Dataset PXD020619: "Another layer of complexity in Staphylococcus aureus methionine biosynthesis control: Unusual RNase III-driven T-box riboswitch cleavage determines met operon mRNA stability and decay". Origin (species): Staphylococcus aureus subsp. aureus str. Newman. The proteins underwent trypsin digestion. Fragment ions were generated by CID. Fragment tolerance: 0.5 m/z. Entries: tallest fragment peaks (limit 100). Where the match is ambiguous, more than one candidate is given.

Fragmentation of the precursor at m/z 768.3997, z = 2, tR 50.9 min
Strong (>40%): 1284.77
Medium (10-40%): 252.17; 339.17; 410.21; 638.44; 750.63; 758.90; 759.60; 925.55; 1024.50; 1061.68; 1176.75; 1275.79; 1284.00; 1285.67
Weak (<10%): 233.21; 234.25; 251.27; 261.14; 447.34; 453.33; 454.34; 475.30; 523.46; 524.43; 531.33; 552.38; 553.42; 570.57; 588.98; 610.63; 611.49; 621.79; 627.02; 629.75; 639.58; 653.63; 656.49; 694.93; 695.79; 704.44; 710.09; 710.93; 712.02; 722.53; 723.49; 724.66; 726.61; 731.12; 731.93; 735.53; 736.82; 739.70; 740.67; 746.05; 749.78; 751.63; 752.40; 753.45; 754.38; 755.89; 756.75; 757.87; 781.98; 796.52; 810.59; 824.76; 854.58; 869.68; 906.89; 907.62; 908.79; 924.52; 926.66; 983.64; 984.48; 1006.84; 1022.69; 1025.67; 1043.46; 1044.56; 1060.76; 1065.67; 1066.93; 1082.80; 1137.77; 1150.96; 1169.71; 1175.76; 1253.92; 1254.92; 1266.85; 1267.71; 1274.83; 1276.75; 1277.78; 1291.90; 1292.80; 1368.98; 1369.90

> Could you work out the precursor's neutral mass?
1534.785 Da, where the mass equals 2 times (m/z − 1.00728).

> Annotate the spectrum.
252.17 [y2] | 454.34 [y4] | 553.42 [y5] | 796.52 [y7] | 925.55 [y8] | 1061.68 [y9] | 1176.75 [y10] | 588.98 [y10 2+] | 1275.79 [y11] | 638.44 [y11 2+] | 261.14 [b2] | 475.30 [b4] | 740.67 [b6] | 983.64 [b8] | 1082.80 [b9] | 1169.71 [b10] | 1284.77 [b11] | 234.25 [y2-H2O] | 907.62 [y8-H2O] | 1044.56 [y9-NH3] | 723.49 [b6-NH3] | 1065.67 [b9-NH3] | 1266.85 [b11-H2O] | 233.21 [a2] | 759.60 [p-H2O 2+] | 908.79 [y8-H2O iso1] | 926.66 [y8 iso1] | 984.48 [b8 iso1] | 1276.75 [y11 iso1] | 1285.67 [b11 iso1]

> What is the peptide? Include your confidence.
FIVDK[Label:13C(6)15N(2)]ENEVSDPK[Label:13C(6)15N(2)] (confidence 0.99)

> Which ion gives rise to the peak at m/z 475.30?
m/z 475.30 is assigned as b4, that is, the first 4 residues (FIVD), charge 1+.

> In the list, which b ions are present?
b2, b4, b6, b8, b9, b10 and b11.

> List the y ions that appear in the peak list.
y2, y4, y5, y7, y8, y9, y10 and y11.